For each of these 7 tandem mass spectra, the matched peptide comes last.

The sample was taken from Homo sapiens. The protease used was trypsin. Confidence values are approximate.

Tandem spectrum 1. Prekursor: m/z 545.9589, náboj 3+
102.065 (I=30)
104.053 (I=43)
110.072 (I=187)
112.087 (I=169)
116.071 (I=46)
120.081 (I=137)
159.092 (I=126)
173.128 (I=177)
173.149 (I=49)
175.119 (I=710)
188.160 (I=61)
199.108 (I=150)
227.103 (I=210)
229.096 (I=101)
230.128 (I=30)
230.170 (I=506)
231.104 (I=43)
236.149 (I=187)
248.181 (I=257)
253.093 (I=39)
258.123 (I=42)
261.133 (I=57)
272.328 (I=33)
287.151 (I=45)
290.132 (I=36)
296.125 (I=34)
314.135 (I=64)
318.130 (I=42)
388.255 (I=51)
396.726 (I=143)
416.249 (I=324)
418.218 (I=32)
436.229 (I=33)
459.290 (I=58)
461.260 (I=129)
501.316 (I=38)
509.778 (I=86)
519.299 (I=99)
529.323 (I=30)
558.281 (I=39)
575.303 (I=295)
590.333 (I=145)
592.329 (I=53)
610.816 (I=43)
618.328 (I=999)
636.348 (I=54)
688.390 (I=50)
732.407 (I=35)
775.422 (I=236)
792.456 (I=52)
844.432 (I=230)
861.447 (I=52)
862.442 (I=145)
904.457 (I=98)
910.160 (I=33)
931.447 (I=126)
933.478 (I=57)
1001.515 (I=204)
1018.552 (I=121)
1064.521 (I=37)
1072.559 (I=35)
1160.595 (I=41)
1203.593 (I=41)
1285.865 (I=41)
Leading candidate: [TMT6plex]-WMAPESINFRR
Probability correct: 99%
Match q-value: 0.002; From protein: Focal adhesion kinase 1 (PTK2, Q05397); Residues the ladder does not order: M2-A3, P4-E5, N8-R10
Matched peaks:
* 175.119 = y1
* 592.329 = y4
* 792.456 = y6
* 396.726 = y6²⁺
* 1018.552 = y8
* 509.778 = y8²⁺
* 610.816 = y10²⁺
* 416.249 = b1
* 618.328 = b3
* 844.432 = b5
* 931.447 = b6
* 461.260 = y3-NH3
* 575.303 = y4-NH3
* 688.390 = y5-NH3
* 775.422 = y6-NH3
* 904.457 = y7-NH3
* 1001.515 = y8-NH3
* 1072.559 = y9-NH3
* 1203.593 = y10-NH3
* 388.255 = a1
* 519.299 = a2
* 590.333 = a3
* 199.108 = PE-CO internal
* 227.103 = PE internal
* 296.125 = PES-H2O internal
* 314.135 = PES internal
* 418.218 = NFR internal
* 104.053 = imm(M)
* 112.087 = imm(R-NH3)
* 120.081 = imm(F)
* 159.092 = imm(W)
* 230.170 = cleaved tag

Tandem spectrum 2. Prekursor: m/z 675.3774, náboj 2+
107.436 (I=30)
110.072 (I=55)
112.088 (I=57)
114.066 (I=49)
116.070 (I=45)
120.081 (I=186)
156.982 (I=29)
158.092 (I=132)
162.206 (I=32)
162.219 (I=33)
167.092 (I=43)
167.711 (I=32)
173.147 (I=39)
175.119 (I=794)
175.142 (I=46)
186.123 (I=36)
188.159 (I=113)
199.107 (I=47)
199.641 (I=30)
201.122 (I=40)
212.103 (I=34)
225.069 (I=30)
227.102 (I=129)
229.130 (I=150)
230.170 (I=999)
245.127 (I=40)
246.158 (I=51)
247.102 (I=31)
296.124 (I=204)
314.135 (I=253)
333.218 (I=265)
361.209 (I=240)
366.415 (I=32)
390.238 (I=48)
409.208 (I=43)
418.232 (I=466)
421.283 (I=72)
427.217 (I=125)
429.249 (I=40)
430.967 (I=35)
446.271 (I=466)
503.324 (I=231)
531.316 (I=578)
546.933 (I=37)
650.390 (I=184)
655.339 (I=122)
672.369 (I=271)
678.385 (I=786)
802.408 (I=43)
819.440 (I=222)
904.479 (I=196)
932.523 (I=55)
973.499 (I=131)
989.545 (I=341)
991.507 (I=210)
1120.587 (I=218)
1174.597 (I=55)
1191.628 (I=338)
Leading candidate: [TMT6plex]-MGIFPESLAR
Probability correct: 99%
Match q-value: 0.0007; From protein: Serine/threonine-protein kinase LATS1 (LATS1, O95835); Residues the ladder does not order: P5-E6
Matched peaks:
* 175.119 = y1
* 246.158 = y2
* 446.271 = y4
* 672.369 = y6
* 819.440 = y7
* 932.523 = y8
* 989.545 = y9
* 361.209 = b1
* 418.232 = b2
* 531.316 = b3
* 678.385 = b4
* 904.479 = b6
* 991.507 = b7
* 158.092 = y1-NH3
* 229.130 = y2-NH3
* 429.249 = y4-NH3
* 655.339 = y6-NH3
* 802.408 = y7-NH3
* 973.499 = b7-H2O
* 333.218 = a1
* 390.238 = a2
* 503.324 = a3
* 650.390 = a4
* 199.107 = PE-CO internal
* 201.122 = SL internal
* 227.102 = PE internal
* 245.127 = FP internal
* 296.124 = PES-H2O internal
* 314.135 = PES internal
* 427.217 = PESL internal
* 112.088 = imm(R-NH3)
* 120.081 = imm(F)
* 230.170 = cleaved tag

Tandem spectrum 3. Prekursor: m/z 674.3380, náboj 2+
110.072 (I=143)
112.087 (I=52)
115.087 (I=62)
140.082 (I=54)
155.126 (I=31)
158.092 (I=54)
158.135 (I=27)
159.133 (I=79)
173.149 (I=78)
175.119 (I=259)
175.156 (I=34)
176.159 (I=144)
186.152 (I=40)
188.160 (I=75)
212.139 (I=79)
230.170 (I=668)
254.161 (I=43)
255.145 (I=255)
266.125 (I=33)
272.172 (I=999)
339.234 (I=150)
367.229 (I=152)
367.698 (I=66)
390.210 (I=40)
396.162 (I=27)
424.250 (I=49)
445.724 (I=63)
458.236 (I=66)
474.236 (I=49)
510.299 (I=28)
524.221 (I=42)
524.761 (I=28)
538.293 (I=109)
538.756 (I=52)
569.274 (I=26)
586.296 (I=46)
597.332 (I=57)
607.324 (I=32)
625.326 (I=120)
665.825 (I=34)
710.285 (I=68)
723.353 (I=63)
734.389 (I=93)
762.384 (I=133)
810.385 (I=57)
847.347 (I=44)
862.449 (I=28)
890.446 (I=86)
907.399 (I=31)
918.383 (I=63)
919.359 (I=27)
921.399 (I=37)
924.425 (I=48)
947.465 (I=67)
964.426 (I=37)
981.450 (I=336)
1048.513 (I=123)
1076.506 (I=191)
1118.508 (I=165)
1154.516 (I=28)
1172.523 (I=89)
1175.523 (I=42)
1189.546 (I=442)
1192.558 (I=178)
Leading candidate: [TMT6plex]-HGNSHQGEPR
Probability correct: 99%
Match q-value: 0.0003; From protein: Keratin, type I cytoskeletal 10 (KRT10, P13645); Residues the ladder does not order: none
Matched peaks:
* 175.119 = y1
* 272.172 = y2
* 458.236 = y4
* 586.296 = y5
* 723.353 = y6
* 810.385 = y7
* 924.425 = y8
* 981.450 = y9
* 367.229 = b1
* 424.250 = b2
* 538.293 = b3
* 625.326 = b4
* 762.384 = b5
* 890.446 = b6
* 445.724 = b6²⁺
* 947.465 = b7
* 474.236 = b7²⁺
* 1076.506 = b8
* 538.756 = b8²⁺
* 158.092 = y1-NH3
* 254.161 = y2-H2O
* 255.145 = y2-NH3
* 907.399 = y8-NH3
* 964.426 = y9-NH3
* 339.234 = a1
* 510.299 = a3
* 597.332 = a4
* 734.389 = a5
* 862.449 = a6
* 1048.513 = a8
* 665.825 = p-NH3²⁺
* 266.125 = HQ internal
* 396.162 = GNSH internal
* 110.072 = imm(H)
* 112.087 = imm(R-NH3)
* 230.170 = cleaved tag

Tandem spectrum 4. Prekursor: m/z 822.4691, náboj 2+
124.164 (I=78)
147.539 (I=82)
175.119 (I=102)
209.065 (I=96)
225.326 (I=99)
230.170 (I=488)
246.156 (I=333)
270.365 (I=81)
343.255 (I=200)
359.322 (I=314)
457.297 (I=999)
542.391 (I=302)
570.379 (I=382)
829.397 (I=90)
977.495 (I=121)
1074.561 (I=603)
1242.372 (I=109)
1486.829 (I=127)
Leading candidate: [TMT6plex]-LNLPPYLTQEAR
Probability correct: 99%
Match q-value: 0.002; From protein: Ribosomal protein S6 kinase beta-1 (RPS6KB1, P23443); Residues the ladder does not order: P5-E10
Matched peaks:
* 175.119 = y1
* 246.156 = y2
* 977.495 = y8
* 1074.561 = y9
* 343.255 = b1
* 457.297 = b2
* 570.379 = b3
* 542.391 = a3
* 230.170 = cleaved tag

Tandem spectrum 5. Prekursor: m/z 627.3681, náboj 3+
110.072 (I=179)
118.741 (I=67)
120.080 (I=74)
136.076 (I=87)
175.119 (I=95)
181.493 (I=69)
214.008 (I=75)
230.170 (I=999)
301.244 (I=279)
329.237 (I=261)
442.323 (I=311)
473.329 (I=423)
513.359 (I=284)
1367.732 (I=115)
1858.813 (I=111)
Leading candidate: [TMT6plex]-VLAPGEFGNHRPK[TMT6plex]
Probability correct: 90%
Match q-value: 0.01; From protein: BMP-2-inducible protein kinase (BMP2K, Q9NSY1); Residues the ladder does not order: P4-R11, P12-K13
Matched peaks:
* 473.329 = y2
* 1367.732 = y10
* 329.237 = b1
* 442.323 = b2
* 513.359 = b3
* 301.244 = a1
* 110.072 = imm(H)
* 120.080 = imm(F)
* 230.170 = cleaved tag

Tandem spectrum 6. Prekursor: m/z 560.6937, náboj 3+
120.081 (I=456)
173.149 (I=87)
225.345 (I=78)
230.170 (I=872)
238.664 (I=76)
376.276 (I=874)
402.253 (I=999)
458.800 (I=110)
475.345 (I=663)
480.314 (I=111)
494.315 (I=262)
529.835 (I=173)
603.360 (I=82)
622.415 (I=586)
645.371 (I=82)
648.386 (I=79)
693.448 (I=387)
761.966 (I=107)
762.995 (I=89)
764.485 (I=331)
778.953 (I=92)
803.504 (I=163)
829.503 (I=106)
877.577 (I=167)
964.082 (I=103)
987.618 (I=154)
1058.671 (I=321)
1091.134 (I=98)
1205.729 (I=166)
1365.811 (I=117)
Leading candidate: [TMT6plex]-K[TMT6plex]TDIAAFVK[TMT6plex]
Probability correct: 99%
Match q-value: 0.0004; From protein: Dual specificity mitogen-activated protein kinase kinase 3 (MAP2K3, P46734); Residues the ladder does not order: K1-D3
Matched peaks:
* 376.276 = y1
* 475.345 = y2
* 622.415 = y3
* 693.448 = y4
* 764.485 = y5
* 877.577 = y6
* 803.504 = b3
* 402.253 = b3²⁺
* 458.800 = b4²⁺
* 987.618 = b5
* 494.315 = b5²⁺
* 1058.671 = b6
* 529.835 = b6²⁺
* 1205.729 = b7
* 603.360 = b7²⁺
* 120.081 = imm(F)
* 230.170 = cleaved tag

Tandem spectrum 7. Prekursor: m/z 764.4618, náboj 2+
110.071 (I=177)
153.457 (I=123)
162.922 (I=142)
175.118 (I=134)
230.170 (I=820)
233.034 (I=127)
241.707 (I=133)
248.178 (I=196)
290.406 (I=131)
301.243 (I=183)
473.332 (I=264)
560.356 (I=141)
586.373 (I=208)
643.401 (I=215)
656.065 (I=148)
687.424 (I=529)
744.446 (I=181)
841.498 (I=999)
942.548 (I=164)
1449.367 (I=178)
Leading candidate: [TMT6plex]-VGSLTPPSSPK[TMT6plex]
Probability correct: 99%
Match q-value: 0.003; From protein: AP2-associated protein kinase 1 (AAK1, Q2M2I8); Residues the ladder does not order: V1-L4, P7-S8, P10-K11
Matched peaks:
* 473.332 = y2
* 560.356 = y3
* 744.446 = y5
* 841.498 = y6
* 942.548 = y7
* 586.373 = b4
* 687.424 = b5
* 301.243 = a1
* 230.170 = cleaved tag